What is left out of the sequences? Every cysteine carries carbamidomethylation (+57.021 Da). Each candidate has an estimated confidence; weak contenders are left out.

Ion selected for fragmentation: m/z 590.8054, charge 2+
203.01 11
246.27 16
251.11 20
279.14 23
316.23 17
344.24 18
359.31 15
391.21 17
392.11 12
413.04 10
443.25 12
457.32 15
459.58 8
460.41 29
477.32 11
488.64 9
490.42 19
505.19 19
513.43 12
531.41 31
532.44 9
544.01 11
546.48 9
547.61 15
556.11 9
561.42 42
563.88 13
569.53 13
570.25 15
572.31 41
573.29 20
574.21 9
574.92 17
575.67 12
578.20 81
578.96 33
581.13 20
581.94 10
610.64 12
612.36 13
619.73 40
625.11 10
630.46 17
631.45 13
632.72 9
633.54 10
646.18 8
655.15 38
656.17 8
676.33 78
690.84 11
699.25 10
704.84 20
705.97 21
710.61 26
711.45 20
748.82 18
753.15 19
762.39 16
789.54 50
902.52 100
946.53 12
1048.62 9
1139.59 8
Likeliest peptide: FMLIDAVESR (0.99)
Mods: none; Mass error: +0.4 ppm; Explained intensity: 29%; Cleavages seen: 6 of 9; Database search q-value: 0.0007; Observed mass: 1179.596 Da; Termini: one end was not made by the enzyme; Order not shown by the fragments: F1-M2, E8-R10
Peaks accounted for: 902.52 (y8) | 676.33 (y6) | 789.54 (y7) | 561.42 (y5) | 279.14 (b2) | 251.11 (a2) | 505.19 (b4) | 490.42 (y4) | 391.21 (y3) | 477.32 (a4)

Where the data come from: Organism: Verticillium longisporum. Sample details: strain: Vl43; material: culture supernatant (exoproteome); medium: simulated xylem medium; time: 4 days in test medium after 4 days pre-culture. Cleavage enzyme: trypsin. Run on LTQ Orbitrap Velos, fragmented with CID. Fragment m/z values are accurate only to about 0.5.